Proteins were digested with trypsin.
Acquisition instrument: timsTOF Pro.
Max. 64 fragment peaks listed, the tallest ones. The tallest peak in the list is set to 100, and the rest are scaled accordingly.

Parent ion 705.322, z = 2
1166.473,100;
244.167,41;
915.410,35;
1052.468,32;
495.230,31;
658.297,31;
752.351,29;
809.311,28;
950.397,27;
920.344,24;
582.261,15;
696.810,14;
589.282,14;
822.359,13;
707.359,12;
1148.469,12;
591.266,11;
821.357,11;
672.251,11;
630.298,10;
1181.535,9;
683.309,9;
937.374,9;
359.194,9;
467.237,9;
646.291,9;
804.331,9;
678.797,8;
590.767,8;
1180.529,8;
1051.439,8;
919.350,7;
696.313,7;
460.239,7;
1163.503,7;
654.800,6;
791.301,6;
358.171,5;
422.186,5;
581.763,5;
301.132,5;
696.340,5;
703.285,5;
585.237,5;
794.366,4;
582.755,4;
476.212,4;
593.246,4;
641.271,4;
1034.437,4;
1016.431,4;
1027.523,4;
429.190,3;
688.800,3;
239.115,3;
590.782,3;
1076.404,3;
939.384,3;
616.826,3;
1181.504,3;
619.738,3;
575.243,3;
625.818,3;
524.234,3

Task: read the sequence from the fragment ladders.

The precursor ion at m/z 705.322 carries charge 2+, so its neutral mass is 1408.629 Da.

The y series is read from the C-terminus and starts from water plus a proton (19.018):
y2 244.167: +225.149 = a gap that may be K + P (this step gives no order)
y3 359.194: +115.027 = D
y4 460.239: +101.045 = T
y5 589.282: +129.043 = E
y6 752.351: +163.069 = Y
y7 915.410: +163.059 = Y
y8 1052.468: +137.058 = H
y9 1180.529: +128.061 = Q
Step from the last y ion to MH+: 229.11 = a gap that may be Q + T (this step gives no order)

Start at 1.007 (a proton) and follow the b series from the N-terminus:
b ion 358.171: +357.164 = a gap (residues unknown)
b ion 495.230: +137.059 = H
b ion 658.297: +163.067 = Y
b ion 821.357: +163.060 = Y
b ion 950.397: +129.040 = E
b ion 1051.439: +101.042 = T
b ion 1166.473: +115.034 = D
Between the last b ion and the whole peptide (MH+ - H2O): 225.15 = a gap that may be K + P (this step gives no order)

The steps fix {229.11}QHYYETD{225.149}, where a mass stands for residues that they leave open.

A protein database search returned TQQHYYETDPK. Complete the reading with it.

The gap of 229.11 is TQ, calculated 229.106.
The gap of 225.149 is PK, calculated 225.148.
Calculated mass 1408.626 Da; observed 1408.629 Da.

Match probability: 0.99
Ion assignments: 244.167 (y2) | 358.171 (b3) | 359.194 (y3) | 429.190 (QHY internal) | 460.239 (y4) | 467.237 (a4) | 495.230 (b4) | 581.763 (y9-H2O 2+) | 582.261 (y9-NH3 2+) | 589.282 (y5) | 590.767 (y9 2+) | 591.266 (y9 2+ isotope) | 630.298 (a5) | 641.271 (b5-NH3) | 646.291 (y10-NH3 2+) | 654.800 (y10 2+) | 658.297 (b5) | 696.313 (precursor-H2O 2+) | 696.810 (precursor-NH3 2+) | 752.351 (y6) | 804.331 (b6-NH3) | 821.357 (b6) | 915.410 (y7) | 950.397 (b7) | 1034.437 (b8-NH3) | 1051.439 (b8) | 1052.468 (y8) | 1148.469 (b9-H2O) | 1163.503 (y9-NH3) | 1166.473 (b9) | 1180.529 (y9) | 1181.535 (y9 isotope)